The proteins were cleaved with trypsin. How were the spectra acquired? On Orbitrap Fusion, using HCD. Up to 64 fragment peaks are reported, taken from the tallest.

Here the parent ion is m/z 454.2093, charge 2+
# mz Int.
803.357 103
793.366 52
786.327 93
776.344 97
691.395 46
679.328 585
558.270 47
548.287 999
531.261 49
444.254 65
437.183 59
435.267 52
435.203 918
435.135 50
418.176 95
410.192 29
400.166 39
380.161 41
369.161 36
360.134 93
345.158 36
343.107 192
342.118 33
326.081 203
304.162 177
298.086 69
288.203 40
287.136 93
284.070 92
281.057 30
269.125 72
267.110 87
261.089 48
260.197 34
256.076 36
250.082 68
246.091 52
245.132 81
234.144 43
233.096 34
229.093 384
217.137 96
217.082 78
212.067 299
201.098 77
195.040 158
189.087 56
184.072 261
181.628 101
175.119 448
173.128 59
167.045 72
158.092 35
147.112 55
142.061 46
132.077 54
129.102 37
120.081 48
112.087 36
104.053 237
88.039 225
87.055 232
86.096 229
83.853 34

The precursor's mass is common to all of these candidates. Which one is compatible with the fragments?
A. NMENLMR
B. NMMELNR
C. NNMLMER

Choice C (NNMLMER). b and y ions with a match: 3 for A, 3 for B and 8 for C.

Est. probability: 0.99
Annotated peaks: 175.119 = y1; 304.162 = y2; 435.203 = y3; 548.287 = y4; 679.328 = y5; 793.366 = y6; 229.093 = b2; 360.134 = b3; 158.092 = y1-NH3; 287.136 = y2-NH3; 418.176 = y3-NH3; 531.261 = y4-NH3; 776.344 = y6-NH3; 212.067 = b2-NH3; 343.107 = b3-NH3; 87.055 = a1; 201.098 = a2; 217.137 = int ML-CO; 233.096 = int ME-CO; 245.132 = int ML; 246.091 = int NM; 261.089 = int ME; 86.096 = immonium L/I; 104.053 = immonium M; 112.087 = immonium R-NH3